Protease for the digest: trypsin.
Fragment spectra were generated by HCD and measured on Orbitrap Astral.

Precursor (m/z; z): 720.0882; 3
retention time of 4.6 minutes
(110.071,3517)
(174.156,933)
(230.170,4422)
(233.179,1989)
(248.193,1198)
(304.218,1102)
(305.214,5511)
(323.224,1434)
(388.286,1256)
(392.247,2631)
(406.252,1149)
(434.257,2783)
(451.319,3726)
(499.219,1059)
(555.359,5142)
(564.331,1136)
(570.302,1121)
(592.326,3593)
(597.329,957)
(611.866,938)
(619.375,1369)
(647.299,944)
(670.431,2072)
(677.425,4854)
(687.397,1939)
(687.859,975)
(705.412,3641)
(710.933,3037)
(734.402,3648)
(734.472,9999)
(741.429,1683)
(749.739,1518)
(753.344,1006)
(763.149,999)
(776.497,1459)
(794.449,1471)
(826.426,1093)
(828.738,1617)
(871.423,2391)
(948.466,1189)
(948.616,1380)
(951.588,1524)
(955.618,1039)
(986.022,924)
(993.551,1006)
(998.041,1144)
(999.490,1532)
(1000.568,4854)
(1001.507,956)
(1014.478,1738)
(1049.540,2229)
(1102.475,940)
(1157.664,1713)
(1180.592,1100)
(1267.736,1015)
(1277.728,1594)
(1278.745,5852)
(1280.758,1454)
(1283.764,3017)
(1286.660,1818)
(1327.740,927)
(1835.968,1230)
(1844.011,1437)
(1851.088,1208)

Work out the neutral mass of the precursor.
2157.243 Da, where the mass equals 3 times (m/z − 1.00728).

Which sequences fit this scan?
(tmtpro)-SLNDISDK(tmtpro)PEK(tmtpro)
Confidence: 99%
Other candidates: -

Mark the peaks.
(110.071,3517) ?
(174.156,933) ?
(230.170,4422) ?
(233.179,1989) ?
(248.193,1198) ?
(304.218,1102) ?
(305.214,5511) whole tag
(323.224,1434) ?
(388.286,1256) ?
(392.247,2631) b1
(406.252,1149) ?
(434.257,2783) ?
(451.319,3726) y1
(499.219,1059) ?
(555.359,5142) y4^2
(564.331,1136) ?
(570.302,1121) ?
(592.326,3593) ?
(597.329,957) ?
(611.866,938) ?
(619.375,1369) b3
(647.299,944) ?
(670.431,2072) ?
(677.425,4854) y3
(687.397,1939) ?
(687.859,975) ?
(705.412,3641) ?
(710.933,3037) ?
(734.402,3648) b4
(734.472,9999) ?
(741.429,1683) b8^2
(749.739,1518) ?
(753.344,1006) ?
(763.149,999) ?
(776.497,1459) ?
(794.449,1471) ?
(826.426,1093) ?
(828.738,1617) ?
(871.423,2391) ?
(948.466,1189) ?
(948.616,1380) ?
(951.588,1524) ?
(955.618,1039) ?
(986.022,924) ?
(993.551,1006) ?
(998.041,1144) ?
(999.490,1532) ?
(1000.568,4854) ?
(1001.507,956) ?
(1014.478,1738) ?
(1049.540,2229) b7
(1102.475,940) ?
(1157.664,1713) ?
(1180.592,1100) ?
(1267.736,1015) ?
(1277.728,1594) ?
(1278.745,5852) ?
(1280.758,1454) ?
(1283.764,3017) ?
(1286.660,1818) ?
(1327.740,927) ?
(1835.968,1230) ?
(1844.011,1437) ?
(1851.088,1208) ?

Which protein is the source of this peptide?
Electrogenic sodium bicarbonate cotransporter 1 (SLC4A4, Q9Y6R1), residues 257 to 267.